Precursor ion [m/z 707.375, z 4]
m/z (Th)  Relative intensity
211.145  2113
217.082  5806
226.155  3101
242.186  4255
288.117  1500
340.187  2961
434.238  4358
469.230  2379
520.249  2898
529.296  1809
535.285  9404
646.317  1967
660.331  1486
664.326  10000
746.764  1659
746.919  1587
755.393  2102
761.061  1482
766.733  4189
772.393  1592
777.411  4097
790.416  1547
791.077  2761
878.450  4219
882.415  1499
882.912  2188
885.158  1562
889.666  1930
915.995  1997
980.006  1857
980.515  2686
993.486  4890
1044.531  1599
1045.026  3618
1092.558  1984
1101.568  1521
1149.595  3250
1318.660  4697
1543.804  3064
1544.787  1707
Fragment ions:
ion	m/z
y(4)	434.238
y(5)	535.285
y(6)	664.326
y(7)	777.411
y(8)	878.450
y(9)	993.486
y(10)	1092.558
y(12)	1318.660
y(14)	1543.804
y(14)^2	772.393
y(18)^2	980.006
y(19)^2	1044.531
y(21)^2	1149.595
y(21)^3	766.733
y(22)^3	790.416
b(2)	242.186
b(5)	529.296
y(6)-H2O	646.317
internal PL	211.145
internal SE	217.082
internal KP	226.155
internal SEA	288.117
internal PLE	340.187
internal PLEE	469.230
y(18)^2 iso1	980.515
y(19)^2 iso1	1045.026
Rank 1: LKSEAPLEETGKPKPEVDTLETSATR 99%
Modified residues: none; Formula: C121H204N32O45; Calculated mass: 2825.4658 Da; Share of listed intensity explained: 78%; Bonds covered: 14 of 25; Taxon: Toxoplasma gondii; Neutral mass: 2825.471 Da; Order taken from the database: L1-K2, S3-E4, P6-L7, E9-K12, P13-K14, P15-E16, S23-R26

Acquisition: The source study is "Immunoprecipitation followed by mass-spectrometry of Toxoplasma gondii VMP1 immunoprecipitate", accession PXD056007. The sample derives from Toxoplasma gondii RH. The study identifies interaction partners of the Toxoplasma gondii protein VMP1. Anti-HA immunoprecipitates from parasites expressing auxin-degradable, HA-tagged VMP1 (not treated with auxin) were compared with immunoprecipitates from the untagged parental line, in three experiments each. Sample conditions: strain: RH TIR1; material: tachyzoites grown in human foreskin fibroblasts; genotype: VMP1 auxin-inducible degron, HA-tagged; treatment: no auxin (IAA); time: 48 h post-infection; extract: anti-HA immunoprecipitate. The proteins underwent trypsin digestion. The mass spectrometer used was Q Exactive HF, with HCD as the fragmentation method.